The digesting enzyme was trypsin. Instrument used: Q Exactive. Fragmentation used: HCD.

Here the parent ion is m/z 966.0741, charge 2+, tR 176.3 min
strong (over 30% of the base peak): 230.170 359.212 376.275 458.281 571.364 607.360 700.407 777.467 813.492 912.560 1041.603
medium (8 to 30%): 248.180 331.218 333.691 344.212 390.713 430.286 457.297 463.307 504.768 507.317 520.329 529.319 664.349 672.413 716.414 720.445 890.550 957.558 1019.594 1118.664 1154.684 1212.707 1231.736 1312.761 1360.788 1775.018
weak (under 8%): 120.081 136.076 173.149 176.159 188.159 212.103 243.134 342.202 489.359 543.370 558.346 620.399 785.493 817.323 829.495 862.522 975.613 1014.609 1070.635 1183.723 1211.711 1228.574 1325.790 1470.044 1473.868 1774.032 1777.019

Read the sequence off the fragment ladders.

Since the precursor at m/z 966.0741 has charge 2+, its neutral mass is 1930.134 Da.

y ladder, read from the C-terminal end, beginning with water plus a proton (19.018):
y1 376.275: +357.257 = K(+229.16)
y2 463.307: +87.032 = S
y3 520.329: +57.022 = G
y4 607.360: +87.031 = S
y5 720.445: +113.085 = L/I
y6 777.467: +57.022 = G
y7 890.550: +113.083 = L/I
y8 1019.594: +129.044 = E
y9 1118.664: +99.070 = V
y10 1231.736: +113.072 = L/I
y11 1360.788: +129.052 = E
y12 1473.868: +113.080 = L/I
Between the last y ion and the whole peptide (MH+): 457.27 = a gap consistent with D + L/I, or E + V, or M + P, after taking off the terminal +229.16

The b-ion series, read from the N-terminus, with a start of 1.007 (one proton):
b1 359.212: +358.205 = E with the terminal +229.16
b2 458.281: +99.069 = V
b3 571.364: +113.083 = L/I
b4 700.407: +129.043 = E
b5 813.492: +113.085 = L/I
b6 912.560: +99.068 = V
b7 1041.603: +129.043 = E
b8 1154.684: +113.081 = L/I
b9 1211.711: +57.027 = G

The peptide assignment is (tmt)-EVLEIVELGISGSK(tmt), for which the calculated mass is 1930.139 Da. The steps do not tell L from I, so the letters chosen there are not shown by the ladders.

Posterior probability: 99%
Fragment assignments:
230.170: intact tag
243.134: internal LE
331.218: a1
342.202: internal VLE
359.212: b1
376.275: y1
430.286: a2
458.281: b2
463.307: y2
520.329: y3
543.370: a3
571.364: b3
607.360: y4
672.413: a4
700.407: b4
720.445: y5
777.467: y6
785.493: a5
813.492: b5
890.550: y7
912.560: b6
957.558: prec-NH3^2
1019.594: y8
1041.603: b7
1118.664: y9
1154.684: b8
1211.711: b9
1231.736: y10
1360.788: y11
1473.868: y12